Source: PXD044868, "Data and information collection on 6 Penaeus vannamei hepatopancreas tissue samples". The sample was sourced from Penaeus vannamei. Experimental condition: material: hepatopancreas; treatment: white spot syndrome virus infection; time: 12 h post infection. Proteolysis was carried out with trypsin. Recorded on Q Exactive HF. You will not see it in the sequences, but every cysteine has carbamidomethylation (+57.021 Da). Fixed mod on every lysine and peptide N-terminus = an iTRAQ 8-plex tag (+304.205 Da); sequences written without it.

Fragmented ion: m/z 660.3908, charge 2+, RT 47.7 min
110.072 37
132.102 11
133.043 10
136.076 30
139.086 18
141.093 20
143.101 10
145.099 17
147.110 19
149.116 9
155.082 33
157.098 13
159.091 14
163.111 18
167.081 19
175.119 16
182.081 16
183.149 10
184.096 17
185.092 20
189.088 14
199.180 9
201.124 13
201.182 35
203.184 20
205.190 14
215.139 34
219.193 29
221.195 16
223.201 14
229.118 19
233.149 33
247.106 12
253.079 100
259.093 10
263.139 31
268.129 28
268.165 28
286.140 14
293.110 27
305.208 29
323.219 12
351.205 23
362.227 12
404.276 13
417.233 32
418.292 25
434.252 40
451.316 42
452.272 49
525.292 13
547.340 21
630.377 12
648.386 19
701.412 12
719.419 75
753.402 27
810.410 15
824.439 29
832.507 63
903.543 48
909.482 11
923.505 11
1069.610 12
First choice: EITALAPSTI
Confidence: weak
Other possibilities: EITALAPSTL [weak]
These differ only by I and L, which have the same mass.
Marked peaks for the first candidate:
mz,ion
132.102,y1
233.149,y2
417.233,y4
434.252,b1
547.340,b2
648.386,b3
719.419,b4
832.507,b5
903.543,b6
215.139,y2-H2O
630.377,b3-H2O
701.412,b4-H2O
1069.610,b8-H2O
268.129,int PST-H2O
286.140,int PST